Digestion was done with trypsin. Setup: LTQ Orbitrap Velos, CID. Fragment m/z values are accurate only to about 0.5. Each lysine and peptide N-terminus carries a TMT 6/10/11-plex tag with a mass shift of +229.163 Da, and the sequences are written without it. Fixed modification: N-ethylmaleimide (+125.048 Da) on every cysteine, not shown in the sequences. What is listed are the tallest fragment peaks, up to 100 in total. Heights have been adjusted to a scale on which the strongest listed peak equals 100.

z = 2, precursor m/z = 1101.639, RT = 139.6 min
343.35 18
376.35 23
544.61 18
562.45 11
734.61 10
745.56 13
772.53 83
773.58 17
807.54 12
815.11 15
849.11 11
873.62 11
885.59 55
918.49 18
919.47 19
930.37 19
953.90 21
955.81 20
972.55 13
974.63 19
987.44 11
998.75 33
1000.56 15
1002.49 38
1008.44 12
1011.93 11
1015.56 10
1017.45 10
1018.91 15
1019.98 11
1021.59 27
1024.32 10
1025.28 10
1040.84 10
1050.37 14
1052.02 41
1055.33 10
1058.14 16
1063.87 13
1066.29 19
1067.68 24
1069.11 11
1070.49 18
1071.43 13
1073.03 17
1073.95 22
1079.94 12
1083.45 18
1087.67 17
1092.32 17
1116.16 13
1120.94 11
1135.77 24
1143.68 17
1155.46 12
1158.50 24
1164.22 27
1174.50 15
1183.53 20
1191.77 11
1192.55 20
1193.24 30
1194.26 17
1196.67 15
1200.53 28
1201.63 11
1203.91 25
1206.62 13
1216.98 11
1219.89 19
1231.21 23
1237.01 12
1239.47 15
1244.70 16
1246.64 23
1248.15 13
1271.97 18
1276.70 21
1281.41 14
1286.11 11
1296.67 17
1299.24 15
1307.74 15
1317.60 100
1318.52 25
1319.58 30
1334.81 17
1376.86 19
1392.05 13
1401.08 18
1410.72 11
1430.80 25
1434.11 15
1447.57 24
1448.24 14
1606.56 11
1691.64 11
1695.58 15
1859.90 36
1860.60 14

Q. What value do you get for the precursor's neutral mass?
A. The expression (m/z − 1.00728) × 2 evaluates to 2201.263 Da.

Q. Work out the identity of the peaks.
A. {"b1": 343.35, "y1": 376.35, "y2": 562.45, "b5": 745.56, "y4": 772.53, "y4 M+1": 773.58, "b6": 873.62, "y5": 885.59, "y6": 1000.56, "b7": 1002.49, "y8": 1200.53, "y8 M+1": 1201.63, "b10": 1317.60, "b10 M+1": 1318.52, "b11": 1430.80, "y14": 1859.90}

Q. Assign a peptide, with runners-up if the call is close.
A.
- LPASFQESLDLPLWK 99%

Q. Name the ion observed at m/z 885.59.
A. For m/z 885.59, the assignment is y5: the last 5 residues (LPLWK), charge 1+.